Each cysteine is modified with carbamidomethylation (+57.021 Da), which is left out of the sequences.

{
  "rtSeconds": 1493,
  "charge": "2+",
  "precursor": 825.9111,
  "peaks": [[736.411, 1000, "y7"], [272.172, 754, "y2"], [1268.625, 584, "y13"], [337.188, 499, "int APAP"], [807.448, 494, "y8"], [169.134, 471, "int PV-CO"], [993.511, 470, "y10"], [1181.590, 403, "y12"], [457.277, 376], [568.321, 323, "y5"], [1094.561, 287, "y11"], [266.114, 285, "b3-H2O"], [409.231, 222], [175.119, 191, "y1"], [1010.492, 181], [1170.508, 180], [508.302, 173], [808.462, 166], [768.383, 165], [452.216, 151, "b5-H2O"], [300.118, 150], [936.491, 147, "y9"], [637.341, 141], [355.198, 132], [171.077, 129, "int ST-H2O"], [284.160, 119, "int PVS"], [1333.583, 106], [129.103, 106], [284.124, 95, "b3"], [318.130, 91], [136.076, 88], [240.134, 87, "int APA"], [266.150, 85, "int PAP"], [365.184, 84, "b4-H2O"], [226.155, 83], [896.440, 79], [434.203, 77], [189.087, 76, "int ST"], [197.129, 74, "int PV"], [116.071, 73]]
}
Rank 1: EGPVSSTGEAPAPAQPR
Assignment confidence: 0.99
Other contenders: none in contention
Elemental formula: C69H111N21O26
Monoisotopic mass: 1649.8009 Da
Error: +4.1 ppm
Matched intensity: 72%
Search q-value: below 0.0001
Measured neutral mass: 1649.808 Da
Stretches of unproven order: E1-P3, P11-A12, P13-Q15

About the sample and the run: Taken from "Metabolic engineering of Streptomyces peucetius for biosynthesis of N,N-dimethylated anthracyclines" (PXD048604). Organism of origin: Streptomyces peucetius subsp. caesius. Proteolysis: trypsin. The instrument was Q Exactive HF, and the fragmentation method was HCD.